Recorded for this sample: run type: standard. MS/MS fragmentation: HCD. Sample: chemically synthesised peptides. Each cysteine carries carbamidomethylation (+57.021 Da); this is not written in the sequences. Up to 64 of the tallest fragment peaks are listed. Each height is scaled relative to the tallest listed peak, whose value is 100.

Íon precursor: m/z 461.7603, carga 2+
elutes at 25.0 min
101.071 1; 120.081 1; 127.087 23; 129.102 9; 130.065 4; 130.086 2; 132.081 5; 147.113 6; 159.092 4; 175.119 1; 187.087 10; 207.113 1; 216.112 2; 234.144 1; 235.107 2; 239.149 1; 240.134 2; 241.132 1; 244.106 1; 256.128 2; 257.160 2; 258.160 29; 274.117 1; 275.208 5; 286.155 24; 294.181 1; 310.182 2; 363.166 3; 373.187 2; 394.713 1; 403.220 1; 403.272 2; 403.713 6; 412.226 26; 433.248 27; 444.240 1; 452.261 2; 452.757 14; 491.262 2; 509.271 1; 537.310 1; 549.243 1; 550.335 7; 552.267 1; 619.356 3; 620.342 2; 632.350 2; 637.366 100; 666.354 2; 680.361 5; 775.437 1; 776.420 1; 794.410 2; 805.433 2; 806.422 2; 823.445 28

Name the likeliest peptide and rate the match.
  VWSFQKK (confidence 0.99)

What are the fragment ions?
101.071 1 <immonium Q>; 120.081 1 <immonium F>; 127.087 23 <unknown>; 129.102 9 <y1-H2O>; 130.065 4 <unknown>; 130.086 2 <y1-NH3>; 132.081 5 <unknown>; 147.113 6 <y1>; 159.092 4 <immonium W>; 175.119 1 <unknown>; 187.087 10 <unknown>; 207.113 1 <internal-SF-CO>; 216.112 2 <unknown>; 234.144 1 <unknown>; 235.107 2 <internal-SF>; 239.149 1 <unknown>; 240.134 2 <unknown>; 241.132 1 <unknown>; 244.106 1 <unknown>; 256.128 2 <unknown>; 257.160 2 <internal-QK>; 258.160 29 <a2>; 274.117 1 <internal-WS>; 275.208 5 <y2>; 286.155 24 <b2>; 294.181 1 <unknown>; 310.182 2 <y5-H2O++>; 363.166 3 <internal-SFQ>; 373.187 2 <b3>; 394.713 1 <unknown>; 403.220 1 <y6-H2O++>; 403.272 2 <unknown>; 403.713 6 <y6-NH3++>; 412.226 26 <y6++>; 433.248 27 <unknown>; 444.240 1 <unknown>; 452.261 2 <unknown>; 452.757 14 <precursor-H2O++>; 491.262 2 <internal-SFQK>; 509.271 1 <unknown>; 537.310 1 <unknown>; 549.243 1 <internal-WSFQ>; 550.335 7 <y4>; 552.267 1 <unknown>; 619.356 3 <y5-H2O>; 620.342 2 <y5-NH3>; 632.350 2 <unknown>; 637.366 100 <y5>; 666.354 2 <unknown>; 680.361 5 <unknown>; 775.437 1 <unknown>; 776.420 1 <unknown>; 794.410 2 <unknown>; 805.433 2 <y6-H2O>; 806.422 2 <y6-NH3>; 823.445 28 <y6>

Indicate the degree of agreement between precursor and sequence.
The error is -1.3 ppm, given a calculated m/z of 461.7609.

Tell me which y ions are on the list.
y1, y2, y4, y5 and y6.